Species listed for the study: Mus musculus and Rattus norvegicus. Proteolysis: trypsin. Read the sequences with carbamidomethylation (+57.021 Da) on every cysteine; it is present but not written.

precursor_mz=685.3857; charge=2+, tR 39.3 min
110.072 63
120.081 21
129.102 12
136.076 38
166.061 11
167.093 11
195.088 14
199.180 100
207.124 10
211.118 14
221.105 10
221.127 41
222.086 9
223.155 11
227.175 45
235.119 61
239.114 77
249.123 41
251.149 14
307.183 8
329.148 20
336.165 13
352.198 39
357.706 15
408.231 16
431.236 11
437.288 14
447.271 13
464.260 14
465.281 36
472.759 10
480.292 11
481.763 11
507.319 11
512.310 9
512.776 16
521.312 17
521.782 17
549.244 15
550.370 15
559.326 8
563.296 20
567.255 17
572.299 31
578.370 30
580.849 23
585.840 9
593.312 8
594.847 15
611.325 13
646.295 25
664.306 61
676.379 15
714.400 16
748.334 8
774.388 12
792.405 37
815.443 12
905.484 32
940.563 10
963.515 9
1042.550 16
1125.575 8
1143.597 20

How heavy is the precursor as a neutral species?
1368.757 Da, from (m/z − 1.00728) × 2.

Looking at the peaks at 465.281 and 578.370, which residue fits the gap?
Peak-to-peak difference 113.089; matches leucine or isoleucine (L/I), residue mass 113.084.

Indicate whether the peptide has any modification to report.
None to report.

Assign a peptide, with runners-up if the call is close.
LITHLKPHTFY
Probability: 99%

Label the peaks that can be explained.
110.072 immonium H, 120.081 immonium F, 136.076 immonium Y, 199.180 a2, 207.124 internal-PH-CO, 211.118 internal-TH-CO, 221.105 internal-TH-H2O, 221.127 internal-TF-CO, 223.155 internal-HL-CO, 227.175 b2, 235.119 internal-PH, 239.114 internal-TH, 249.123 internal-TF, 251.149 internal-HL, 329.148 y2, 336.165 internal-PHT, 352.198 internal-ITH, 437.288 a4, 447.271 b4-H2O, 464.260 internal-KPHT, 465.281 b4, 480.292 internal-THLK, 512.310 b9-H2O++, 512.776 y8-H2O++, 521.312 b9++, 521.782 y8++, 549.244 y4-H2O, 550.370 a5, 563.296 y9-H2O++, 567.255 y4, 572.299 y9++, 578.370 b5, 585.840 b10-H2O++, 594.847 b10++, 646.295 y5-H2O, 664.306 y5, 676.379 p-H2O++, 774.388 y6-H2O, 792.405 y6, 905.484 y7, 940.563 b8, 1042.550 y8, 1125.575 y9-H2O, 1143.597 y9

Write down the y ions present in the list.
y2, y4, y5, y6, y7, y8 and y9.

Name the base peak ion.
The peak at m/z 199.180 comes from a2, that is, the first 2 residues (LI), charge 1+, minus CO.

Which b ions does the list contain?
b2, b4, b5, b8, b9 and b10.

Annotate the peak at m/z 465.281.
m/z 465.281 is b4: the first 4 residues (LITH), charge 1+.